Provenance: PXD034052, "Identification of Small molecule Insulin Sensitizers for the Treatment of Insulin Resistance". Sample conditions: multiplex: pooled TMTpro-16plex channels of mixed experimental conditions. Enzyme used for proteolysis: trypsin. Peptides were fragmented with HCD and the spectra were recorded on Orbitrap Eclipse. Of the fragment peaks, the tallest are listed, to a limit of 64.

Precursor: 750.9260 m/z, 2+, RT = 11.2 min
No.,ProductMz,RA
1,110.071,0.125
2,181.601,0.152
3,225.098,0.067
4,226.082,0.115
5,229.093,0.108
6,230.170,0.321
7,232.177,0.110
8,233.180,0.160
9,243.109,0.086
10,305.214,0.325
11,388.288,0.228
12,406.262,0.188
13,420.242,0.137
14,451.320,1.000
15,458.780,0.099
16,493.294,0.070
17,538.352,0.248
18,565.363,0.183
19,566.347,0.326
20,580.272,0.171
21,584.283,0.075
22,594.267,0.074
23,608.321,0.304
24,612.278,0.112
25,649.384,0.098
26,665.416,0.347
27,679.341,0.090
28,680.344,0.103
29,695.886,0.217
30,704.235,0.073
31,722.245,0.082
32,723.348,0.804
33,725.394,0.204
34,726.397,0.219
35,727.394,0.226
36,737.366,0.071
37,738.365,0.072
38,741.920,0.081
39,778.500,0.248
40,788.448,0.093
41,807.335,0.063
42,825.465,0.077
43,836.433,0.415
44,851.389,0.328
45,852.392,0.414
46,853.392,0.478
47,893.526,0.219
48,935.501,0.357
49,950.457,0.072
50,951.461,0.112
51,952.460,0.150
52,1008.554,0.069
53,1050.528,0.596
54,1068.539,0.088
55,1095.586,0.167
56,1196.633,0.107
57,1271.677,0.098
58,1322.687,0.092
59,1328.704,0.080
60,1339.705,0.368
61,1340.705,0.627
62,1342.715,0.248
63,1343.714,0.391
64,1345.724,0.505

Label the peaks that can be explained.
| m/z | ion |
|---|---|
| 451.320 | y1 |
| 566.347 | y2 |
| 665.416 | y3 |
| 778.500 | y4 |
| 893.526 | y5 |
| 1008.554 | y6 |
| 1095.586 | y7 |
| 406.262 | b1 |
| 493.294 | b2 |
| 608.321 | b3 |
| 723.348 | b4 |
| 836.433 | b5 |
| 935.501 | b6 |
| 1050.528 | b7 |
| 741.920 | precursor-H2O 2+ |
| 305.214 | intact tag |

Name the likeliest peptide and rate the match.
[+304.2071]-TSDDIVDK[+304.2071] (confidence 99%)

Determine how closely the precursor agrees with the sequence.
Error +3.1 ppm vs. calculated m/z 750.9237.